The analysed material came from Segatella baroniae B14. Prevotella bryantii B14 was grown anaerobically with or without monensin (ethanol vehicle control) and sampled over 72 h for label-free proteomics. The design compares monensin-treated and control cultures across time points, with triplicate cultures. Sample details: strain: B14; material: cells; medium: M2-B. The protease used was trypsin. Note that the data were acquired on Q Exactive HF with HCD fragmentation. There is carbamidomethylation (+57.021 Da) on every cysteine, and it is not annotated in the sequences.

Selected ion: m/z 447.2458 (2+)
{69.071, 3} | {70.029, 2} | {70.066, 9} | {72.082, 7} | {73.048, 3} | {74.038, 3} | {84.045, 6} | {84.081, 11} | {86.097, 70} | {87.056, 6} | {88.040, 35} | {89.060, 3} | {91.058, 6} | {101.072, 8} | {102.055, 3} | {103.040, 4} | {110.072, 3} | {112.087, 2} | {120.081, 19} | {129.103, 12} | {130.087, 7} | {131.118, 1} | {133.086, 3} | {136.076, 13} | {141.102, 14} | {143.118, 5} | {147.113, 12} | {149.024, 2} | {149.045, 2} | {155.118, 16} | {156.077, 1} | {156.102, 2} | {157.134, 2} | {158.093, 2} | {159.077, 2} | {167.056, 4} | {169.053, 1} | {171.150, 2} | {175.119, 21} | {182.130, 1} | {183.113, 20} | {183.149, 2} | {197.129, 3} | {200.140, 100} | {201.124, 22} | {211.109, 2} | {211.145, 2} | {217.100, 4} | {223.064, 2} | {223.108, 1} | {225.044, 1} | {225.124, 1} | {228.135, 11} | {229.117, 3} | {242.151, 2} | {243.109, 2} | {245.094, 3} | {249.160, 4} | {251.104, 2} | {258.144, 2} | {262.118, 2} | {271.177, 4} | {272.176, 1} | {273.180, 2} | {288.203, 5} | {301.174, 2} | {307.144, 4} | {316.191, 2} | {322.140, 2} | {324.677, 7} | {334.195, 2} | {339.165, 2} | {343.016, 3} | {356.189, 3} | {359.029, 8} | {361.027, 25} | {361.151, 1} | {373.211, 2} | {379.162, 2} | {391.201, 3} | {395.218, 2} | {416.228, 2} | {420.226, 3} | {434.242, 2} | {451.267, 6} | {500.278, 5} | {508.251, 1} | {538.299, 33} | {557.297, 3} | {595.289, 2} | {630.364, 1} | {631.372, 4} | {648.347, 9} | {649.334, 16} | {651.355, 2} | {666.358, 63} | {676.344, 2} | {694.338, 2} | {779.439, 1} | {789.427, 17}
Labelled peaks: y1 +R (175.119), y2 +L (288.203), y3 +Y (451.267), y4 +S (538.299), y5 +Q (666.358), y6 +I (779.439), b2 +NI (228.135), b3 +Q (356.189), y1-NH3 (158.093), y2-NH3 (271.177), y3-NH3 (434.242), y5-H2O (648.347), y5-NH3 (649.334), y5-H2O^2 (324.677), b2-NH3 (211.109), b3-NH3 (339.165), a1 (87.056), a2 (200.140), int SY-CO (223.108), int IQ (242.151), int SY (251.104), int QSY-H2O (361.151), int QSY (379.162), immonium Q-NH3 (84.045), immonium L/I (86.097), immonium Q (101.072), immonium R-NH3 (112.087), immonium Y (136.076)
Candidate peptides:
1. NIQSYLR 99%
Modified residues: none
Calculated mass: 892.4767 Da
Share of listed intensity explained: 51%
Backbone bonds with an ion: 6 of 6
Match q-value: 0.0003
From protein: Uncharacterized protein (PBR_0693, D8DYF3)
Observed mass: 892.477 Da
Order not fixed by the main ion series: none